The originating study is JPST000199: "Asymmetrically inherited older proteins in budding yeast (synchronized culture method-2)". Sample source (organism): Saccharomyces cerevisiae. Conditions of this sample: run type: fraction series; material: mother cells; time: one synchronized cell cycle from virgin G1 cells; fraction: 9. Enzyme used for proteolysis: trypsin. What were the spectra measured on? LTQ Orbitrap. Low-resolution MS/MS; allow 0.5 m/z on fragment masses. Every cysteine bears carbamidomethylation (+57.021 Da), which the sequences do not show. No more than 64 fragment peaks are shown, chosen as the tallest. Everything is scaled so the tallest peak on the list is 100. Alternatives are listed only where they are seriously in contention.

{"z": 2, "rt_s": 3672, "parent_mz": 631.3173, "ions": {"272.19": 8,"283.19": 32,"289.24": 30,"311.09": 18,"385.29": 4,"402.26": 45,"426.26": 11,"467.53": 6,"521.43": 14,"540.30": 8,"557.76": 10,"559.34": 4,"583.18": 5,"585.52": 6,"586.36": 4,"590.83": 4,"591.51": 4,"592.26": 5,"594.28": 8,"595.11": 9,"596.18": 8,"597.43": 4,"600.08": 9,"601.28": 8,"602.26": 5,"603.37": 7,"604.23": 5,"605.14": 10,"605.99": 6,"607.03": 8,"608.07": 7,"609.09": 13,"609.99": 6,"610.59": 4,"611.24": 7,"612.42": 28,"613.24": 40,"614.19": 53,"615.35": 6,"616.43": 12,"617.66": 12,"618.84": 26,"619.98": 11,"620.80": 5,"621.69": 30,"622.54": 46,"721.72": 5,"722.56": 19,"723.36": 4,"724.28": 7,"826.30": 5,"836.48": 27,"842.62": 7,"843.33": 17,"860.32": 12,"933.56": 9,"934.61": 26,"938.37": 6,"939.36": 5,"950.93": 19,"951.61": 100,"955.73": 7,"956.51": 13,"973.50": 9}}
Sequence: FYDNSNLINR[Label:13C(6)] (confidence 99%)
Chemical formula: C49[13C]6H82N16O18
Monoisotopic mass: 1260.6194 Da
Mass error: +0.5 ppm
Explained intensity: 35%
Bond coverage: 4 of 9
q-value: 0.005
From protein: Protein CCC1 (CCC1, P47818)
Residues: 172-181
Taxon: Saccharomyces cerevisiae
Annotated peaks:
283.19 a2
311.09 b2
426.26 b3
521.43 y4
540.30 b4
622.54 prec-H2O 2+
722.56 y6
724.28 b6-NH3
836.48 y7 or b7-H2O
933.56 y8-H2O
934.61 y8-NH3
951.61 y8